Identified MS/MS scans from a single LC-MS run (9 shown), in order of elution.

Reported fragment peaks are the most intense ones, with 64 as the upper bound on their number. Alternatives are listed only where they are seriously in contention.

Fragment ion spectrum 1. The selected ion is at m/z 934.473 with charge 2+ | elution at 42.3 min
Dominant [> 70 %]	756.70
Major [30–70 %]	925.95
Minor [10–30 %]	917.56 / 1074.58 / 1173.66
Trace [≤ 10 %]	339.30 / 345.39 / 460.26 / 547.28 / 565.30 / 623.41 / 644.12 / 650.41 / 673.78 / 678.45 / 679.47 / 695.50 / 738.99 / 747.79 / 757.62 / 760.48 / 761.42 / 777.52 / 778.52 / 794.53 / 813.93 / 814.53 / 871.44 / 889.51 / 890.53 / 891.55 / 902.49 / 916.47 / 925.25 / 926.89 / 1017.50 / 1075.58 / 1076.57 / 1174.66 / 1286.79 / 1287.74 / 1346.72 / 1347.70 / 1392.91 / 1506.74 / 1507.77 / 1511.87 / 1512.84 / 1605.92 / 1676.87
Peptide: QLDPQIVGQEHYDVAR
Reliability: high, 99%
Matched intensity: 80%; Source protein: ATP synthase subunit beta (atpD, A0A1E7YWP9); Residues: 350-365
Marked peaks: 345.39 -> y3, 623.41 -> y5, 760.48 -> y6, 889.51 -> y7, 1074.58 -> y9, 1173.66 -> y10, 1286.79 -> y11, 1511.87 -> y13, 756.70 -> y13(2+), 813.93 -> y14(2+), 695.50 -> b6, 794.53 -> b7, 339.30 -> b3-H2O, 565.30 -> b5-NH3, 678.45 -> b6-NH3, 777.52 -> b7-NH3, 1506.74 -> b13-NH3, 1676.87 -> b15-NH3, 925.95 -> precursor-H2O(2+), 679.47 -> b6-NH3 isotope, 761.42 -> y6 isotope, 778.52 -> b7-NH3 isotope, 890.53 -> y7 isotope, 1075.58 -> y9 isotope, 1174.66 -> y10 isotope, 1287.74 -> y11 isotope, 1507.77 -> b13-NH3 isotope, 1512.84 -> y13 isotope

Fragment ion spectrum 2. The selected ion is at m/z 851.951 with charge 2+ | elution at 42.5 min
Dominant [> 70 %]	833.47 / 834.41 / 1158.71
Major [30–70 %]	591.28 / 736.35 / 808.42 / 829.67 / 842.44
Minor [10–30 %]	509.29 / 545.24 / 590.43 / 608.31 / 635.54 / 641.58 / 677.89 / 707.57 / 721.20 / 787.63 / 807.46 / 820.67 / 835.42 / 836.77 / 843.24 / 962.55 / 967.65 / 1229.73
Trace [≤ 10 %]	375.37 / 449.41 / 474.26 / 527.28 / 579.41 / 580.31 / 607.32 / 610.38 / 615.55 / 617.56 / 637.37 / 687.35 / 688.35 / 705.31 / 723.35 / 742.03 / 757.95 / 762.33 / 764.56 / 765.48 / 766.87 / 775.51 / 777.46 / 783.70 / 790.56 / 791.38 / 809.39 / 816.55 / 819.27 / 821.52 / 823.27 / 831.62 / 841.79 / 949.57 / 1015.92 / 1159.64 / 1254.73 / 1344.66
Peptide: VASTDAPVLITGESGTGK
Reliability: high, 99%
Matched intensity: 33%
Marked peaks: 449.41 -> y5, 635.54 -> y7, 736.35 -> y8, 962.55 -> y10, 1158.71 -> y12, 1229.73 -> y13, 615.55 -> y13(2+), 1344.66 -> y14, 766.87 -> y16(2+), 474.26 -> b5, 545.24 -> b6, 967.65 -> b10, 1254.73 -> b13, 831.62 -> y9-H2O, 527.28 -> b6-H2O, 949.57 -> b10-H2O, 842.44 -> precursor-H2O(2+), 1159.64 -> y12 isotope

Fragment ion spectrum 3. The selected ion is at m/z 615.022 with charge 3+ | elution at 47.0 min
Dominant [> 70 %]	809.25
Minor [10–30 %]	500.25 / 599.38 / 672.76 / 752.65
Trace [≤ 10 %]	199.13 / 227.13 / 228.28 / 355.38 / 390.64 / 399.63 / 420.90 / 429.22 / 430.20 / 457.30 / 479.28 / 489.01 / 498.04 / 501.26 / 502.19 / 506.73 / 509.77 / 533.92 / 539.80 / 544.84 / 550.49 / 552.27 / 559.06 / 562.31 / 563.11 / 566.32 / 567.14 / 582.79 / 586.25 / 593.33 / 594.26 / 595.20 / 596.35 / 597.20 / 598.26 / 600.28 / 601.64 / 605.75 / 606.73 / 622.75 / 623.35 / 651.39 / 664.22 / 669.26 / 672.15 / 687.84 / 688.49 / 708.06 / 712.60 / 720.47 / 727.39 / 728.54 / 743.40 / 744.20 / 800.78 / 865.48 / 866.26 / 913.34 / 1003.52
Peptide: ILIENHPSVLQVAGQPK
Reliability: high, 99%
Matched intensity: 62%
Marked peaks: 429.22 -> y4, 500.25 -> y5, 599.38 -> y6, 727.39 -> y7, 562.31 -> y11(2+), 687.84 -> y13(2+), 752.65 -> y14(2+), 809.25 -> y15(2+), 865.48 -> y16(2+), 1003.52 -> b9, 672.76 -> b12(2+), 708.06 -> b13(2+), 566.32 -> b5-NH3, 199.13 -> a2, 430.20 -> y4 isotope, 501.26 -> y5 isotope, 567.14 -> b5-NH3 isotope, 728.54 -> y7 isotope

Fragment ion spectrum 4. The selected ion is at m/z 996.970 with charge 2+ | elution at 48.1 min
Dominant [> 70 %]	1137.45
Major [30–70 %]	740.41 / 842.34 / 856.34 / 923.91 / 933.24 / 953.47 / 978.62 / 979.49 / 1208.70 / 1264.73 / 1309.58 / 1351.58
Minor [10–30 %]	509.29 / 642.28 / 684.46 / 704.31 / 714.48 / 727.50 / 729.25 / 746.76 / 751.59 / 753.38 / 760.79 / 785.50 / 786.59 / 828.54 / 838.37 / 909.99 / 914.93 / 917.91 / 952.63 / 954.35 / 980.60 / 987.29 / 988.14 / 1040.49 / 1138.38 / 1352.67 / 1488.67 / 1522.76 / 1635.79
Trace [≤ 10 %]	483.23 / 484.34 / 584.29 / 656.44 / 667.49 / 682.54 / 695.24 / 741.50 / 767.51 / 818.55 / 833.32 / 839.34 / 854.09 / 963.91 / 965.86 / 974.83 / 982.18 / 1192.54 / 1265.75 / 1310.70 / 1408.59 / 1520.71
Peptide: GHYLNVTAPSPEEMYER
Reliability: fairly high, 90%
Matched intensity: 40%; Source protein: Ribulose bisphosphate carboxylase large chain (cbbL, A0A1E7YS71); Residues: 229-245
Marked peaks: 727.50 -> y5, 1137.45 -> y9, 1208.70 -> y10, 1309.58 -> y11, 1408.59 -> y12, 1522.76 -> y13, 1635.79 -> y14, 818.55 -> y14(2+), 684.46 -> b6, 785.50 -> b7, 667.49 -> b6-NH3, 767.51 -> b7-H2O, 656.44 -> a6, 838.37 -> b8-H2O or y6-H2O, 856.34 -> y6 or b8, 953.47 -> y7 or b9, 1040.49 -> y8 or b10, 988.14 -> precursor-H2O(2+), 1138.38 -> y9 isotope, 1310.70 -> y11 isotope

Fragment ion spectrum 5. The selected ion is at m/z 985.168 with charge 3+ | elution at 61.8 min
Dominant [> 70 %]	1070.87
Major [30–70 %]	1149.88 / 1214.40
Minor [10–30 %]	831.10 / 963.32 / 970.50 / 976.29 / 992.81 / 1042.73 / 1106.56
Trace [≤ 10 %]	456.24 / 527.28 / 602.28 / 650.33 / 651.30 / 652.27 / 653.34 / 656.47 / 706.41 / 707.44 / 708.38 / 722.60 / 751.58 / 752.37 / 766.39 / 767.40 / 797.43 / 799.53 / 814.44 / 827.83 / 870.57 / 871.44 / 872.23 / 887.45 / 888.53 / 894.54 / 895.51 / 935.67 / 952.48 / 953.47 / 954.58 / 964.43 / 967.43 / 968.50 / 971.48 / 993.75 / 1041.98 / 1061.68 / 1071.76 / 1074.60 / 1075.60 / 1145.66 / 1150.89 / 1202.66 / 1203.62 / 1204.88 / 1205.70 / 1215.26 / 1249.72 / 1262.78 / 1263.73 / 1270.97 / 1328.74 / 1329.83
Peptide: LANDLESAGVPIIGTSPDSIDLAEDRER
Reliability: fairly high, 90%
Matched intensity: 62%; Source protein: Carbamoyl phosphate synthase large chain (carB, A0A1E7YTY9); Residues: 648-675
Marked peaks: 1203.62 -> y10, 831.10 -> y15(2+), 887.45 -> y16(2+), 992.81 -> y18(2+), 1070.87 -> y20(2+), 1106.56 -> y21(2+), 1149.88 -> y22(2+), 1214.40 -> y23(2+), 1270.97 -> y24(2+), 527.28 -> b5, 656.47 -> b6, 814.44 -> b8, 970.50 -> b10, 976.29 -> b20(2+), 952.48 -> b10-H2O, 953.47 -> b10-NH3, 954.58 -> b10-NH3 isotope, 971.48 -> b10 isotope

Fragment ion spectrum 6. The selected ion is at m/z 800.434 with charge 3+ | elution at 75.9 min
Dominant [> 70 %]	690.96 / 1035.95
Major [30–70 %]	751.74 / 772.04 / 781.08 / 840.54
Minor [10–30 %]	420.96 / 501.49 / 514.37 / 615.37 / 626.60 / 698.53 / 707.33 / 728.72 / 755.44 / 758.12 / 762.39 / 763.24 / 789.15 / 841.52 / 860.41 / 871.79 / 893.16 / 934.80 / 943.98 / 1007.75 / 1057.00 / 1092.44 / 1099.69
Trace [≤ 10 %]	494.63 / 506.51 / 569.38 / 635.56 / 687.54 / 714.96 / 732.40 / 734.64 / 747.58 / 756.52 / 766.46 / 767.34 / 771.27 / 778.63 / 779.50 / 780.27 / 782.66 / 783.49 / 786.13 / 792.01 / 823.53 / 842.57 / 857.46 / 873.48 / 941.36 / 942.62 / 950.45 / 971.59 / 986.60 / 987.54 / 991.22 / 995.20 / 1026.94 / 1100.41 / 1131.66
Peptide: FHLPLFPTTTIGSFPQTPEIR
Reliability: fairly high, 90%
Matched intensity: 20%; Source protein: 5-methyltetrahydropteroyltriglutamate--homocysteine methyltransferase (metE, A0A1E7YXM6); Residues: 450-470
Marked peaks: 514.37 -> y4, 615.37 -> y5, 840.54 -> y7, 420.96 -> y7(2+), 987.54 -> y8, 1131.66 -> y10, 751.74 -> y20(3+), 755.44 -> b6, 893.16 -> b16(2+), 756.52 -> b6 isotope, 841.52 -> y7 isotope

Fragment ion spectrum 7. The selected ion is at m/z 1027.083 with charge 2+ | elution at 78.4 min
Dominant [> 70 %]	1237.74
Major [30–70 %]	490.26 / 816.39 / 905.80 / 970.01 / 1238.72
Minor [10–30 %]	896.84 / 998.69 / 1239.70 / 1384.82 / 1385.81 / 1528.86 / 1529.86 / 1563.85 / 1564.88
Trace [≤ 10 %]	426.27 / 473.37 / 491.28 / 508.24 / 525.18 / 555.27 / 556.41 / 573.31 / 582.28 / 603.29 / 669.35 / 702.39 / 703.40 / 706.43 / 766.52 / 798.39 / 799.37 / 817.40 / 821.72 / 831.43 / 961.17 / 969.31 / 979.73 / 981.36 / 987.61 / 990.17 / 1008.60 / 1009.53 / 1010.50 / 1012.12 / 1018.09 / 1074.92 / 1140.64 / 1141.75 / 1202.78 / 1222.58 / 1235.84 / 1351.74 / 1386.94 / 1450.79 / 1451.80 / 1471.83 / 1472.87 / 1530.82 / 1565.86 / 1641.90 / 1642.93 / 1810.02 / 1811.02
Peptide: DKPALGSFPLPVEVIPFAR
Reliability: high, 99%
Matched intensity: 79%; Source protein: Ribose-5-phosphate isomerase A (rpiA, A0A1E7YMQ5); Residues: 122-140
Marked peaks: 490.26 -> y4, 603.29 -> y5, 702.39 -> y6, 831.43 -> y7, 1140.64 -> y10, 1237.74 -> y11, 1384.82 -> y12, 1471.83 -> y13, 1528.86 -> y14, 1641.90 -> y15, 1810.02 -> y17, 905.80 -> y17(2+), 970.01 -> y18(2+), 525.18 -> b5, 582.28 -> b6, 669.35 -> b7, 816.39 -> b8, 1222.58 -> b12, 1351.74 -> b13, 1450.79 -> b14, 1563.85 -> b15, 508.24 -> b5-NH3, 798.39 -> b8-H2O, 1008.60 -> b10-H2O, 1642.93 -> b16-H2O, 1018.09 -> precursor-H2O(2+), 491.28 -> y4 isotope, 703.40 -> y6 isotope, 817.40 -> b8 isotope, 1141.75 -> y10 isotope, 1238.72 -> y11 isotope, 1385.81 -> y12 isotope, 1451.80 -> b14 isotope, 1472.87 -> y13 isotope, 1529.86 -> y14 isotope, 1564.88 -> b15 isotope, 1811.02 -> y17 isotope

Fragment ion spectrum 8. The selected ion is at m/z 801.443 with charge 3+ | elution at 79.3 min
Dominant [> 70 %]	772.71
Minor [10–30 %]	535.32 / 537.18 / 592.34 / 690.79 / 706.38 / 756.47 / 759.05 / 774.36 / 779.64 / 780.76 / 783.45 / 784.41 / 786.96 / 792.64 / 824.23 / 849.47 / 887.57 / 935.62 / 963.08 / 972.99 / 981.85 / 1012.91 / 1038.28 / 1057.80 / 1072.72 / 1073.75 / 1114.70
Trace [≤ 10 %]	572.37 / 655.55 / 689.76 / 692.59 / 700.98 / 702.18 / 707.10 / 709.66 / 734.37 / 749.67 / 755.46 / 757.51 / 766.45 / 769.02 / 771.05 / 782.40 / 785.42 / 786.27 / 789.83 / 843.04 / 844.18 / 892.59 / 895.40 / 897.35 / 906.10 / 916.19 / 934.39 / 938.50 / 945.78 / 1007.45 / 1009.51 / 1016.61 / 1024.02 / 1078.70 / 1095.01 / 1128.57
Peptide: DVLLMDVTPLSLGIETLGGVMTK
Reliability: fairly high, 90%
Matched intensity: 24%; Source protein: Chaperone protein DnaK (dnaK, A0A1E7YMD0); Residues: 388-410
Marked peaks: 535.32 -> y5, 592.34 -> y6, 935.62 -> y9, 916.19 -> y18(2+), 981.85 -> y19(2+), 1038.28 -> y20(2+), 1095.01 -> y21(2+), 572.37 -> b5, 887.57 -> b8, 906.10 -> b17(2+), 963.08 -> b19(2+), 1012.91 -> b20(2+), 1128.57 -> b22(2+), 849.47 -> b16(2+) or y17-H2O(2+)

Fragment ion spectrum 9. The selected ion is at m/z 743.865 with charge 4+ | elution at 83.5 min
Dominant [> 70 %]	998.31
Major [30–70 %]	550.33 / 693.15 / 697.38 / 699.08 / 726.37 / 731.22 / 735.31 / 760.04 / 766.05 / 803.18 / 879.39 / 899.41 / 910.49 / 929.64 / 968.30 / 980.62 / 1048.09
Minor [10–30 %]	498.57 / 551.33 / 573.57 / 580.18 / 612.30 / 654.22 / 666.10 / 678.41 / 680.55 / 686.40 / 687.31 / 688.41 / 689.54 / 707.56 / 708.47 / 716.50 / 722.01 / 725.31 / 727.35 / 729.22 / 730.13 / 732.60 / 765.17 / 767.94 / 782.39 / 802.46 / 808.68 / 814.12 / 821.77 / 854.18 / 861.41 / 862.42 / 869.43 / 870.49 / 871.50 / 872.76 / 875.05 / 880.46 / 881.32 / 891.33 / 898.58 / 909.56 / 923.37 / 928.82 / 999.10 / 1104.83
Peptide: AVYEALRGGLDFTKDDENVNSQPFMR
Reliability: high, 99%
Matched intensity: 32%; Source protein: Ribulose bisphosphate carboxylase large chain (cbbL, A0A1E7YS71); Residues: 180-205
Marked peaks: 550.33 -> y4, 678.41 -> y5, 765.17 -> y6, 879.39 -> y7, 726.37 -> y12(2+), 573.57 -> b11(2+), 697.38 -> b13(2+), 998.31 -> b18(2+), 1104.83 -> b20(2+), 766.05 -> b21(3+), 861.41 -> y7-H2O, 862.42 -> y7-NH3, 899.41 -> b9-H2O, 551.33 -> y4 isotope, 880.46 -> y7 isotope

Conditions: Sample origin: Acidithiobacillus caldus. Reference proteome of the acidophilic sulfur-oxidising bacterium Acidithiobacillus caldus grown axenically in continuous culture, part of a biomining project studying planktonic and biofilm cells of single and mixed acidophile cultures on chalcopyrite. Acetone-precipitated proteins dissolved in urea/thiourea, reduced with DTT, alkylated with iodoacetamide, digested with LysC then trypsin, desalted on STAGE tips; nano-LC with a 180 min gradient, Orbitrap MS/MS, positive mode, data-dependent acquisition. Conditions of this sample: strain: DSM 8584; genome: GCF_000175575.2; setting: axenic continuous culture, 38 °C; medium: Mackintosh basal salt medium with 5 mM potassium tetrathionate, pH 2.0. Digestion protease: trypsin. Data were collected with CID fragmentation on LTQ Orbitrap Elite. Fragment m/z values are accurate only to about 0.5.